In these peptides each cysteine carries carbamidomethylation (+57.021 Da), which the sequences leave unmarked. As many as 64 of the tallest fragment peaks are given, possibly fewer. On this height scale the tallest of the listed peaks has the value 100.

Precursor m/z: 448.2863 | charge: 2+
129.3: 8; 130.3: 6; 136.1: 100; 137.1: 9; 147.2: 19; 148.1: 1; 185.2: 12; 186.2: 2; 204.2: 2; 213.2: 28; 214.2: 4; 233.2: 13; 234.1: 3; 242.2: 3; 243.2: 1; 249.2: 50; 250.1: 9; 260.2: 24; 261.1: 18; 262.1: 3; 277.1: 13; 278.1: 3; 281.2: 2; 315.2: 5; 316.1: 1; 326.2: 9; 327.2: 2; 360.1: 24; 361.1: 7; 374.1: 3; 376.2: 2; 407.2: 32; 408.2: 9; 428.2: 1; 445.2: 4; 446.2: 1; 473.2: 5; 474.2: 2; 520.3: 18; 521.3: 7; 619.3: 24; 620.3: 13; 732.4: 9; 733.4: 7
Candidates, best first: {"YLVIFLK": 0.99}
Modified residues: none
Calculated monoisotopic mass: 894.5579 Da
Precursor error: +0.2 ppm
Share of listed intensity explained: 40%
From protein: Small ribosomal subunit protein uS8 (rpsH, Q110C0)
Precursor neutral mass: 894.558 Da
Fragment assignments: a2+ 249.2, y3+ 407.2, y5+ 619.3, y2+ 260.2, y1+ 147.2, y4+ 520.3, b2+ 277.1, y3+ isotope 408.2, y6+ 732.4, y4+ isotope 521.3, y2-H2O+ 242.2, b3+ 376.2

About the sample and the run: This one is from Trichodesmium erythraeum IMS101. Experimental condition: strain: IMS101. The protein sample was treated with trypsin for digestion. Recorded on Orbitrap Fusion. The fragment scans are low resolution (about ±0.5 m/z).